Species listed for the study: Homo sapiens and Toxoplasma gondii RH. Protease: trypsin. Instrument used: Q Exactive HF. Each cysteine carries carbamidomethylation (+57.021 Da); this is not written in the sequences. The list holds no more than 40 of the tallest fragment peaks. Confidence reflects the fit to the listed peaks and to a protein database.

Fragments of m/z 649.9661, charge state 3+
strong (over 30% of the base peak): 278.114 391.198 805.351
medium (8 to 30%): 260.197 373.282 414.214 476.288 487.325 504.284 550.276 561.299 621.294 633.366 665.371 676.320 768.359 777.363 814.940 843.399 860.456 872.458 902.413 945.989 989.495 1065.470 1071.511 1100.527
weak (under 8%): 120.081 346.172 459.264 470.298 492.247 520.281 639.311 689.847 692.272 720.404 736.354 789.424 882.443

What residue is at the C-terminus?
P, proline.

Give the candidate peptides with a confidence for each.
* IYHFDEPYFTDKFEP (confidence 99%)

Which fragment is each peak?
520.281 → y4
736.354 → y6
414.214 → b3
676.320 → b5
805.351 → b6
902.413 → b7
1065.470 → b8
843.399 → b13-H2O 2+
777.363 → a6
391.198 → int(DKF)
492.247 → int(FTDK)
120.081 → imm. F

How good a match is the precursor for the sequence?
The calculated value is m/z 649.9648, and the resulting error is +1.9 ppm.

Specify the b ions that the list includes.
b3, b5, b6, b7 and b8.